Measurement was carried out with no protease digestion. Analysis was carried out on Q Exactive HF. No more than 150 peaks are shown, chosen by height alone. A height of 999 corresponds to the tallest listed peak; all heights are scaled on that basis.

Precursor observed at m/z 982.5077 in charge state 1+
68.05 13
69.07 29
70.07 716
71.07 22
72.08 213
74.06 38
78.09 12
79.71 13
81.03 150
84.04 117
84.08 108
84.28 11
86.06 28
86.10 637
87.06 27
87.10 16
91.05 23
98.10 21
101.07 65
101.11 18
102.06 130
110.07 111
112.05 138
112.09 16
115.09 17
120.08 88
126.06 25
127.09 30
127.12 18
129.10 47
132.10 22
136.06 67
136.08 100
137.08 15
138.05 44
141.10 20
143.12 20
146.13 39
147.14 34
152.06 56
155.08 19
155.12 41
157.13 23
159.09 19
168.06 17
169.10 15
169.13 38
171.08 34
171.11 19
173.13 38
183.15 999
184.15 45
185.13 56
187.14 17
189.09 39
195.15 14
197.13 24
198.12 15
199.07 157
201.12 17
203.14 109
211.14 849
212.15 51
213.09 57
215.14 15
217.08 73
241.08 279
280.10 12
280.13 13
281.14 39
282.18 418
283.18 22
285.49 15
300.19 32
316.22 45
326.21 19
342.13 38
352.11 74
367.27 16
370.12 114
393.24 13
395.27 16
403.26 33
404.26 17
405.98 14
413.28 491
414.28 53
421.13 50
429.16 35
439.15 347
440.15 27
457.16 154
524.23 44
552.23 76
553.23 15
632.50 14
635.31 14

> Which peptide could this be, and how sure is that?
[Gln->pyro-Glu]-QEESIPIAL [firm, 99%]

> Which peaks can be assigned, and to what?
* 70.07 = P immonium
* 71.07 = P immonium iso1
* 84.04 = a1
* 86.10 = L/I immonium
* 87.10 = L/I immonium iso1
* 101.07 = Q immonium
* 102.06 = E immonium
* 132.10 = y1
* 185.13 = y2-H2O
* 203.14 = y2
* 213.09 = a2
* 241.08 = b2
* 282.18 = int. PIA
* 283.18 = int. PIA iso1
* 316.22 = y3
* 342.13 = a3
* 370.12 = b3
* 395.27 = y4-H2O
* 413.28 = y4
* 414.28 = y4 iso1
* 429.16 = a4
* 439.15 = b4-H2O
* 440.15 = b4-H2O iso1
* 457.16 = b4
* 552.23 = b5-H2O
* 553.23 = b5-H2O iso1